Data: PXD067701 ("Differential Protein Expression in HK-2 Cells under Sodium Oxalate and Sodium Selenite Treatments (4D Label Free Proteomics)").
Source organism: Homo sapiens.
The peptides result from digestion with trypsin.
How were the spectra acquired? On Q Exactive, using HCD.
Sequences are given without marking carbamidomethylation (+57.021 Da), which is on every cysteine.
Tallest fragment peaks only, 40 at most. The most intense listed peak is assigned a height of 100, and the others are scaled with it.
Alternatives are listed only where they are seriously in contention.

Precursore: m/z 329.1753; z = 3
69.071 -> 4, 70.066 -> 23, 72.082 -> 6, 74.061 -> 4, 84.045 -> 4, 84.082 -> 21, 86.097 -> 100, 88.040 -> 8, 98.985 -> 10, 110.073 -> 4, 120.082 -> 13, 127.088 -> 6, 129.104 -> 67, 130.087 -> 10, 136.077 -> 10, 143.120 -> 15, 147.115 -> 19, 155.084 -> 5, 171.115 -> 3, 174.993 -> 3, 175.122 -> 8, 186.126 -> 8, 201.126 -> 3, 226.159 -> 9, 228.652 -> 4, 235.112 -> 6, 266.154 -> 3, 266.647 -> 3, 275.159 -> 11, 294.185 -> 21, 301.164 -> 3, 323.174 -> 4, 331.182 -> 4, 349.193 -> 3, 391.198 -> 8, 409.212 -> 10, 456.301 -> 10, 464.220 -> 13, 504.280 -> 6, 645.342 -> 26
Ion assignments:
147.12	y1 +K
74.06	y1^2+
294.19	y2 +F
409.21	y3 +D
186.13	b2 +GK
349.19	b3 +Y
464.22	b4 +D
129.10	y1-18
130.09	y1-17
391.20	y3-18
331.18	b3-18
323.17	parent-18^3+
84.08	imm K-17
86.10	imm L/I
88.04	imm D
120.08	imm F
136.08	imm Y
Sequence: GKYDLDFK [very high]
Modifications: none
Molecular formula: C46H68N10O14
Calculated monoisotopic mass: 984.4916 Da
Observed mass: 984.504 Da
Specificity: one end was not made by the enzyme